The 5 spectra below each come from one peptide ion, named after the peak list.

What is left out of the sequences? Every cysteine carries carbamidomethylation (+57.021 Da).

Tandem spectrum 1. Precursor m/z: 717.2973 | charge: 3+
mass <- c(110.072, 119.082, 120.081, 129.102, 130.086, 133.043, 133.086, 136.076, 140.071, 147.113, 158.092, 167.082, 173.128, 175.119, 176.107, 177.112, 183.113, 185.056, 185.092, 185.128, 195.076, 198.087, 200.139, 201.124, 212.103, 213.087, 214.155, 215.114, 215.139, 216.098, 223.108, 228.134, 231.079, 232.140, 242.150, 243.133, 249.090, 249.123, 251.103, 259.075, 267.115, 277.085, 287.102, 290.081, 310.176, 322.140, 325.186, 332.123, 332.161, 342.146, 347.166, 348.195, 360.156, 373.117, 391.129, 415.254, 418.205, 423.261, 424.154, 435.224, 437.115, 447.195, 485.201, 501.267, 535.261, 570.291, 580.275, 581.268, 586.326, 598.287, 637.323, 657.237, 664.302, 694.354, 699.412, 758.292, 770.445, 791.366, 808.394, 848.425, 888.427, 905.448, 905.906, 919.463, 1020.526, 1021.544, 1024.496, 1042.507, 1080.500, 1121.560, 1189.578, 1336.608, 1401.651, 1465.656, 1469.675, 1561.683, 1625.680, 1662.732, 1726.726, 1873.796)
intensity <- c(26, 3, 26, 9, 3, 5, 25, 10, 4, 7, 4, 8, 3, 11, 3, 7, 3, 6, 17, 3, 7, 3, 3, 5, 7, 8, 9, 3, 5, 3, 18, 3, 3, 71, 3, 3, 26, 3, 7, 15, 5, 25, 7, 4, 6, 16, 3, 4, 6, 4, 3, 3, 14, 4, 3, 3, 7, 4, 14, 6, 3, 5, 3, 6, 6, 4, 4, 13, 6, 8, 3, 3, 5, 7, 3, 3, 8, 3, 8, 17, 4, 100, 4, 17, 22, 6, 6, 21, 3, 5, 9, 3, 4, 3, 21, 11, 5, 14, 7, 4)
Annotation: 175.119 y1, 232.140 y2, 347.166 y3, 418.205 y4, 581.268 y5, 694.354 y6, 808.394 y7, 905.448 y8, 1042.507 y9, 1189.578 y10, 1336.608 y11, 1465.656 y12, 1625.680 y13, 1726.726 y14, 1873.796 y15, 277.085 b2, 424.154 b3, 158.092 y1-NH3, 215.114 y2-NH3, 791.366 y7-NH3, 888.427 y8-NH3, 1024.496 y9-H2O, 1401.651 y12-CH4SO, 1561.683 y13-CH4SO, 1662.732 y14-CH4SO, 213.087 b2-CH4SO, 259.075 b2-H2O, 360.156 b3-CH4SO, 249.090 a2, 200.139 internal NI-CO, 212.103 internal PN, 228.134 internal NI, 249.123 internal FT, 290.081 internal CE, 325.186 internal PNI, 348.195 internal IYA, 373.117 internal TCE-H2O, 391.129 internal TCE, 437.115 internal CEM[+15.9949], 110.072 imm. H, 120.081 imm. F, 133.043 imm. C(cam), 136.076 imm. Y
Match: M[+15.9949]EFTCEM[+15.9949]FHPNIYADGR
Estimated confidence: 99%
From protein: Ubiquitin-conjugating enzyme E2 G2 (LOC118263567, A0A2H1W123)

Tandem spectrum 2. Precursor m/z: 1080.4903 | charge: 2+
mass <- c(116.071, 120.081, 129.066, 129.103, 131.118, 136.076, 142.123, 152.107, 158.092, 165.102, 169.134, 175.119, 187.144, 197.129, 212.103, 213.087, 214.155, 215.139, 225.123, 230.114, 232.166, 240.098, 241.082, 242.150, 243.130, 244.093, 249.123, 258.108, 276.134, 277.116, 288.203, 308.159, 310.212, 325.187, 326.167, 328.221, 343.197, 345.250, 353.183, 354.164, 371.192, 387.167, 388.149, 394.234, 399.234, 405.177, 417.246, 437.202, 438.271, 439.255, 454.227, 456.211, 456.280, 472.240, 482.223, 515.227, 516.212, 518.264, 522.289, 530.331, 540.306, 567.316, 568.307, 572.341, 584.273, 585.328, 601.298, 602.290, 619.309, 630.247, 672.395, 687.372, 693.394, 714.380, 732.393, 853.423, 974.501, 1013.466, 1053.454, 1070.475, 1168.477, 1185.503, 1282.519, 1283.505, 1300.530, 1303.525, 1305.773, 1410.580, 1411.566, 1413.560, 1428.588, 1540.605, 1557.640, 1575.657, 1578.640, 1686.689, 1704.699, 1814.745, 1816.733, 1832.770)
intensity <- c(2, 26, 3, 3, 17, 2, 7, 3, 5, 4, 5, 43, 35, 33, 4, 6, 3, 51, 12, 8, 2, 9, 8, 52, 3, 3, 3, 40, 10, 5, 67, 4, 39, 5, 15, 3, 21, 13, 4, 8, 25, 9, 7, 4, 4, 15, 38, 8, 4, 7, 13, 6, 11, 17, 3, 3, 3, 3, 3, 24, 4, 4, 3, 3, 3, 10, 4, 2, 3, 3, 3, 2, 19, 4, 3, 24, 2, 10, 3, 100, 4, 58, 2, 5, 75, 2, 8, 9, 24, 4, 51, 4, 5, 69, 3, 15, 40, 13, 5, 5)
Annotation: 175.119 y1, 288.203 y2, 417.246 y3, 530.331 y4, 693.394 y5, 853.423 y6, 1070.475 y8, 1185.503 y9, 1300.530 y10, 1428.588 y11, 1575.657 y12, 1704.699 y13, 1832.770 y14, 215.139 b2, 328.221 b3, 456.280 b4, 585.328 b5, 732.393 b6, 158.092 y1-NH3, 399.234 y3-H2O, 1053.454 y8-NH3, 1168.477 y9-NH3, 1282.519 y10-H2O, 1283.505 y10-NH3, 1410.580 y11-H2O, 1411.566 y11-NH3, 1557.640 y12-H2O, 1686.689 y13-H2O, 1814.745 y14-H2O, 197.129 b2-H2O, 310.212 b3-H2O, 438.271 b4-H2O, 439.255 b4-NH3, 567.316 b5-H2O, 714.380 b6-H2O, 187.144 a2, 214.155 internal LQ-CO, 230.114 internal QE-CO, 240.098 internal QE-H2O, 242.150 internal LQ, 244.093 internal QD, 249.123 internal EF-CO, 258.108 internal QE, 276.134 internal FQ, 277.116 internal EF, 325.187 internal TLQ-H2O, 343.197 internal TLQ, 353.183 internal LQE-H2O, 371.192 internal LQE, 387.167 internal QEF-H2O, 405.177 internal QEF, 472.240 internal TLQE, 518.264 internal LQEF, 120.081 imm. F, 136.076 imm. Y
Match: LTLQEFQDDGCCYLELR
Estimated confidence: 99%

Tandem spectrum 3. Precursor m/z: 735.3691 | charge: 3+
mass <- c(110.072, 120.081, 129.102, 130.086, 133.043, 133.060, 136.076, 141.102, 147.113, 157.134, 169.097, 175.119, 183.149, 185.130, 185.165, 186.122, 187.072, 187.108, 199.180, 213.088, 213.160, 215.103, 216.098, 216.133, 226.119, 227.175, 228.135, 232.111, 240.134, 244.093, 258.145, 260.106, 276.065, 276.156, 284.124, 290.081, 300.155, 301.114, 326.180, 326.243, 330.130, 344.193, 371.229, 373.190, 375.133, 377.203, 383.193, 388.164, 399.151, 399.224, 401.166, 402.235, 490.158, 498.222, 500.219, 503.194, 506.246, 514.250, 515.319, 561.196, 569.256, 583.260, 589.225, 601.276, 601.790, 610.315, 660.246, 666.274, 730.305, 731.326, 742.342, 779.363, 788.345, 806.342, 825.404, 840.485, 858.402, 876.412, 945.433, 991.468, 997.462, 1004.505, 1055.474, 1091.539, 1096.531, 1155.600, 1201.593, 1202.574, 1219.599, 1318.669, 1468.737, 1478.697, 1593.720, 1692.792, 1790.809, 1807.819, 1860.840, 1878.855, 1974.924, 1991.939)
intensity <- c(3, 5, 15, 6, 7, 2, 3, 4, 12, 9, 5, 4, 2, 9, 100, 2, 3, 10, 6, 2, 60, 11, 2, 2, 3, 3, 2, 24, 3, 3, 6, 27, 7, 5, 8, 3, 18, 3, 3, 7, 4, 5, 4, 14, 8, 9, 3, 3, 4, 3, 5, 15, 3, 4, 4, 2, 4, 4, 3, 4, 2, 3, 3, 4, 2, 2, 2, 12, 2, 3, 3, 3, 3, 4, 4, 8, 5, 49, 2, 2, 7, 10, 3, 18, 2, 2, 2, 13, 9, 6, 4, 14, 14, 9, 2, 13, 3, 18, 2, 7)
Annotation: 147.113 y1, 276.156 y2, 377.203 y3, 506.246 y4, 666.274 y5, 779.363 y6, 876.412 y7, 1004.505 y8, 1091.539 y9, 1219.599 y10, 1318.669 y11, 1478.697 y12, 1593.720 y13, 1692.792 y14, 1807.819 y15, 1878.855 y16, 1991.939 y17, 213.160 b2, 326.243 b3, 129.102 y1-H2O, 130.086 y1-NH3, 258.145 y2-H2O, 858.402 y7-H2O, 1201.593 y10-H2O, 1202.574 y10-NH3, 601.790 y10-NH3++, 1860.840 y16-H2O, 1974.924 y17-NH3, 1096.531 b10-NH3, 185.165 a2, 157.134 internal IA-CO, 185.130 internal IA, 187.072 internal AD, 187.108 internal DV-CO, 199.180 internal II-CO, 215.103 internal DV, 216.098 internal QS, 216.133 internal SK, 227.175 internal II, 228.135 internal VQ, 232.111 internal CV-CO, 260.106 internal CV, 276.065 internal DC, 290.081 internal CE, 300.155 internal IAD, 326.180 internal QSK-H2O, 330.130 internal DVD, 344.193 internal QSK, 375.133 internal VDC, 388.164 internal CVQ, 399.224 internal IADV, 401.166 internal ADVD, 490.158 internal DVDC, 500.219 internal PICE, 503.194 internal DCVQ, 730.305 internal PICETE, 133.043 imm. C(cam)
Match: VIIADVDCVQSKPICETEK
Estimated confidence: 99%
From protein: Thioredoxin domain-containing protein 5 homolog (LOC118269527, A0A9R0EKH7)

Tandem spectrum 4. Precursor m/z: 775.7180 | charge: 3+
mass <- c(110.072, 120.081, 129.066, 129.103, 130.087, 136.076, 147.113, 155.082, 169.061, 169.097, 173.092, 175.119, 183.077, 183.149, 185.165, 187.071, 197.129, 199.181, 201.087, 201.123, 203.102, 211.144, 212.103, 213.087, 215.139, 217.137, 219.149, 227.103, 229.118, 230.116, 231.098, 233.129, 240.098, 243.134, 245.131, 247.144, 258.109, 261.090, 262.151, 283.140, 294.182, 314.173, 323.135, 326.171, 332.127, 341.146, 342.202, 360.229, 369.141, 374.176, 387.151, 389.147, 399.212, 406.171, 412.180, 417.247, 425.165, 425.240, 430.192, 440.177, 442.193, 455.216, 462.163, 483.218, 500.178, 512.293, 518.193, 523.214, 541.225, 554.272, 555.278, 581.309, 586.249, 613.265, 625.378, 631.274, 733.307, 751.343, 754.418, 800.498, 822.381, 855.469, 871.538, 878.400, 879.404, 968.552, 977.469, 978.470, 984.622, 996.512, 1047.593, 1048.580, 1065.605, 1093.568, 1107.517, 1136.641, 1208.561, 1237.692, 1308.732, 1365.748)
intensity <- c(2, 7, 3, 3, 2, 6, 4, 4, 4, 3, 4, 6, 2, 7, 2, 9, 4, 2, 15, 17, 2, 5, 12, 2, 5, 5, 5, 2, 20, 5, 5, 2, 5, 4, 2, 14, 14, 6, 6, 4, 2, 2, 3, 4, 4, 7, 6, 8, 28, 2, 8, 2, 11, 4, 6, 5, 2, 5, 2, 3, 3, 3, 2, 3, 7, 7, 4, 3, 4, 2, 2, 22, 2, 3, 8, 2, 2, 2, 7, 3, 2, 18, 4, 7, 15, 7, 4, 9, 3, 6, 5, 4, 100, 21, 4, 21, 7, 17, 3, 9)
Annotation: 175.119 y1, 262.151 y2, 399.212 y3, 512.293 y4, 625.378 y5, 754.418 y6, 855.469 y7, 968.552 y8, 1065.605 y9, 1136.641 y10, 1237.692 y11, 1308.732 y12, 1365.748 y13, 187.071 b2, 258.109 b3, 387.151 b4, 518.193 b5, 631.274 b6, 1047.593 y9-H2O, 1048.580 y9-NH3, 169.061 b2-H2O, 240.098 b3-H2O, 369.141 b4-H2O, 500.178 b5-H2O, 613.265 b6-H2O, 230.116 a3, 129.066 internal GA, 155.082 internal AT-H2O, 169.097 internal AP, 173.092 internal AT, 183.077 internal AE-H2O, 183.149 internal PL-CO, 197.129 internal LT-H2O, 201.087 internal AE, 203.102 internal TE-CO, 211.144 internal PL, 213.087 internal TE-H2O, 215.139 internal LT, 217.137 internal MI-CO, 231.098 internal TE, 243.134 internal IE, 245.131 internal MI, 261.090 internal EM, 314.173 internal IEA, 332.127 internal AEM, 374.176 internal EMI, 389.147 internal GAEM, 110.072 imm. H
Match: EGAEMIEAEGATAPLTELLHSR
Estimated confidence: 99%

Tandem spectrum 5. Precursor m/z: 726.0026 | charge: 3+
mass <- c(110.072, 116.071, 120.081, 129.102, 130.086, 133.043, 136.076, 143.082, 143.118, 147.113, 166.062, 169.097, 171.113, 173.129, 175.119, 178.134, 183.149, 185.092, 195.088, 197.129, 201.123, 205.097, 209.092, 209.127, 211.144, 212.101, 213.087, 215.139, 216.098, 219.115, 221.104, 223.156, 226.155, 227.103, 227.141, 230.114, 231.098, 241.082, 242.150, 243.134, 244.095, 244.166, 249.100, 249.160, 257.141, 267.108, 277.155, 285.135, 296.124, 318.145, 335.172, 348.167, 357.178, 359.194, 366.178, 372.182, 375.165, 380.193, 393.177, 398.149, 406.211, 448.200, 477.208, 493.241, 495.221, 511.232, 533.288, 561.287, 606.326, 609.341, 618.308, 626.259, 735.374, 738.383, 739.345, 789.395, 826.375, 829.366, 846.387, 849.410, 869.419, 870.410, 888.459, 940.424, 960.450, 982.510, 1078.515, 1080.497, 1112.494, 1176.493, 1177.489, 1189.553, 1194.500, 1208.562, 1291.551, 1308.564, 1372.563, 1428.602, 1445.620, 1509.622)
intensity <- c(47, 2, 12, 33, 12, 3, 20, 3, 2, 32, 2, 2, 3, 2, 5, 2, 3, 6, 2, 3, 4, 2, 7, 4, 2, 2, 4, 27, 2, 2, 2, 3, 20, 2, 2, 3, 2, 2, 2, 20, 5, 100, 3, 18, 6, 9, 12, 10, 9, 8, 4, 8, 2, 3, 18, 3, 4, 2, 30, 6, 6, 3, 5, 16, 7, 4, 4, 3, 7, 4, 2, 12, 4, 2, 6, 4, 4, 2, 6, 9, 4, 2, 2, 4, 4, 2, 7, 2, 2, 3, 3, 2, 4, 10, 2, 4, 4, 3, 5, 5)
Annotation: 147.113 y1, 244.166 y2, 359.194 y3, 609.341 y5, 738.383 y6, 869.419 y7, 982.510 y8, 277.155 b2, 561.287 b4, 618.308 b5, 846.387 b7, 1194.500 b10, 129.102 y1-H2O, 130.086 y1-NH3, 226.155 y2-H2O, 227.141 y2-NH3, 406.211 b3-H2O, 829.366 b7-NH3, 1176.493 b10-H2O, 1177.489 b10-NH3, 249.160 a2, 533.288 a4, 366.178 internal HID, 380.193 internal EHI, 398.149 internal MEH, 448.200 internal YFH, 495.221 internal EHID, 511.232 internal LMEH, 110.072 imm. H, 120.081 imm. F, 136.076 imm. Y
Match: IYFHGNNM[+15.9949]NSLMEHIDPK
Estimated confidence: 99%

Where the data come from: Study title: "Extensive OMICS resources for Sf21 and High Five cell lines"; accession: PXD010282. Species in the dataset: Spodoptera frugiperda and Trichoplusia ni. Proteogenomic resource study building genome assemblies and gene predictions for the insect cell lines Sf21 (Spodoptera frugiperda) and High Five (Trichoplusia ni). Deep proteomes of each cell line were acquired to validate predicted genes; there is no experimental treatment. For digestion, trypsin was used. These are deconvoluted peaks, so an ion of higher charge, the precursor included, can appear at its 1+ m/z.